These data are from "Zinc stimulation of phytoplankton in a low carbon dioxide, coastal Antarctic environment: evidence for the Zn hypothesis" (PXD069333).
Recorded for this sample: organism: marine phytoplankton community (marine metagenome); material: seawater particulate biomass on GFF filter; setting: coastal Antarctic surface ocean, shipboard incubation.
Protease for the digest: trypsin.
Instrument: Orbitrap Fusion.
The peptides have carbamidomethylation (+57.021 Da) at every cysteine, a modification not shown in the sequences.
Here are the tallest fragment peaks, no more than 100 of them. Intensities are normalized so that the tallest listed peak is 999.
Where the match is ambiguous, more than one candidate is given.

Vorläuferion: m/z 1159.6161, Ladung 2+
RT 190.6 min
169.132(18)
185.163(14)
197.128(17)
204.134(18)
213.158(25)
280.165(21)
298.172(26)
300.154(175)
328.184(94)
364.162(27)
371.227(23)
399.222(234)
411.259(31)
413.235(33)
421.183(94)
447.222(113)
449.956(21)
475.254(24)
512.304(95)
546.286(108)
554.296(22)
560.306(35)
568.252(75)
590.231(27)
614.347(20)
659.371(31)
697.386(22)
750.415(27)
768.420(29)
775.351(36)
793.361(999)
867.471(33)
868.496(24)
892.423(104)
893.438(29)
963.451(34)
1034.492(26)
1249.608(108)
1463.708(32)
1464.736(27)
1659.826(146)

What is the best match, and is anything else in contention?
VIDALFPVTLGGTAAVPGAFGCGK (99%)

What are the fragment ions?
169.132 internal PV-CO | 185.163 a2 | 197.128 internal PV | 204.134 y2 | 213.158 b2 | 280.165 internal PVT-H2O | 298.172 internal PVT | 300.154 internal IDA | 328.184 b3 | 364.162 y3 | 371.227 a4 | 399.222 b4 | 411.259 internal PVTL | 413.235 internal IDAL | 421.183 y4 | 447.222 internal DALF | 512.304 b5 | 568.252 y5 | 590.231 internal PGAFGC | 659.371 b6 | 793.361 y8 | 892.423 y9 | 963.451 y10 | 1034.492 y11 | 1249.608 y14 | 1463.708 y16 | 1659.826 y18

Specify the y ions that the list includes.
y2, y3, y4, y5, y8, y9, y10, y11, y14, y16 and y18.

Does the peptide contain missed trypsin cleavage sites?
Zero.

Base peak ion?
Peak m/z 793.361 -> y8: the last 8 residues (PGAFGCGK), charge 1+.

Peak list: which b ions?
b2, b3, b4, b5 and b6.